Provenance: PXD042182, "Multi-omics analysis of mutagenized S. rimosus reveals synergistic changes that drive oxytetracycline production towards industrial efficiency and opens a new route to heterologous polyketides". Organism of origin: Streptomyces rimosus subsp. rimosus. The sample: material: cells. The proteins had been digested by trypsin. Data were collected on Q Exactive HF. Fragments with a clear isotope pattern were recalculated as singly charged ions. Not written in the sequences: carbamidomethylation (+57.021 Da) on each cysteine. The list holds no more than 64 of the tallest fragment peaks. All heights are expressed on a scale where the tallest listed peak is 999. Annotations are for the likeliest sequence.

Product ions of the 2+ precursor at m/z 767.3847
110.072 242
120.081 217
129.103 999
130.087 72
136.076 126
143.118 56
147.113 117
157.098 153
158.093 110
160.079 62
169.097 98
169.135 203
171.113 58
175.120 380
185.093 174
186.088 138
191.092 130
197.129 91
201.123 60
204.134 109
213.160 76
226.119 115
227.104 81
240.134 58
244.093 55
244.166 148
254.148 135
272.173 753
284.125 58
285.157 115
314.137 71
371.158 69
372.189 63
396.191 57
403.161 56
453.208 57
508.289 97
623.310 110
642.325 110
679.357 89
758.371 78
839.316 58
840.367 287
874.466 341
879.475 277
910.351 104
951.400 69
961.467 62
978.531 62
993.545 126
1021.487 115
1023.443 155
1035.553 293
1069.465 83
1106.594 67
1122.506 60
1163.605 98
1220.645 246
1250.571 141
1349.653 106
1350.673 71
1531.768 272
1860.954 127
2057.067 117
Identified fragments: 175.12 y1; 508.29 y4; 679.36 y6; 879.48 y8; 978.53 y9; 1035.55 y10; 1106.59 y11; 1163.61 y12; 1220.65 y13; 185.09 b2; 314.14 b3; 371.16 b4; 158.09 y1-NH3; 157.10 a2; 758.37 precursor-H2O++; 186.09 int. GGA; 244.09 int. EGG; 284.13 int. PEG; 285.16 int. GAGV; 372.19 int. LSGN; 136.08 immonium Y
Top candidate: SPEGGAGVLSGNGYLR
Probability: 99%
Next best: n/a
Modifications: none
Calculated monoisotopic mass: 1532.7583 Da
Matched intensity: 30%
Bond coverage: 10 of 15
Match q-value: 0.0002
Measured neutral mass: 1532.755 Da
Order not fixed by the main ion series: S1-P2, L9-S10, G11-N12, G13-L15